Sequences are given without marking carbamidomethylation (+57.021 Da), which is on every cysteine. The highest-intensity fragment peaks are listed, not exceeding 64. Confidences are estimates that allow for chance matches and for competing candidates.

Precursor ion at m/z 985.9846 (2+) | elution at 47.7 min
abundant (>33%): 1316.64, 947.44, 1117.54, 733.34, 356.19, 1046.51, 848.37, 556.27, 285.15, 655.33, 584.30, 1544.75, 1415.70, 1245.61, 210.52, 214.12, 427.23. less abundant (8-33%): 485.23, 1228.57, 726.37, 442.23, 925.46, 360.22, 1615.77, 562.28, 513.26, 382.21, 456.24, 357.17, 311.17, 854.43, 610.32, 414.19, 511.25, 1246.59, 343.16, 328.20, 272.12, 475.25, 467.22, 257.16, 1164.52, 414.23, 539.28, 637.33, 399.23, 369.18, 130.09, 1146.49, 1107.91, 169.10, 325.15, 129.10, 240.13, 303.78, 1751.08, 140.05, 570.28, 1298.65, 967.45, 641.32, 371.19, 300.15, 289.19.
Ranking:
1) AAAAAAEVAQAVVDGNSDAAAK [0.90]
Mods: none
Monoisotopic mass: 1969.9705 Da
Explained intensity: 71%
Order not fixed by the main ion series: G15-N16, A20-K22
Ion assignments: 289.19 -> y3; 360.22 -> y4; 475.25 -> y5; 562.28 -> y6; 733.34 -> y8; 848.37 -> y9; 947.44 -> y10; 1046.51 -> y11; 1117.54 -> y12; 1245.61 -> y13; 1316.64 -> y14; 1415.70 -> y15; 1544.75 -> y16; 1615.77 -> y17; 214.12 -> b3; 285.15 -> b4; 356.19 -> b5; 427.23 -> b6; 556.27 -> b7; 655.33 -> b8; 726.37 -> b9; 854.43 -> b10; 925.46 -> b11; 129.10 -> y1-H2O; 130.09 -> y1-NH3; 1228.57 -> y13-NH3; 637.33 -> b8-H2O; 257.16 -> a4; 328.20 -> a5; 399.23 -> a6; 272.12 -> int(AAE); 300.15 -> int(AEV); 343.16 -> int(AAAE); 371.19 -> int(AAEV)

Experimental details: Sample source (organism): Actinia fragacea. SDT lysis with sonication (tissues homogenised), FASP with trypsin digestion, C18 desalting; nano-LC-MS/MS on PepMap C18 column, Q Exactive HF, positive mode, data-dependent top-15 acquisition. The sample: extract: SDT buffer protein extract, trypsin digest. Digestion protease: trypsin. Fragment spectra were generated by HCD and measured on Q Exactive HF.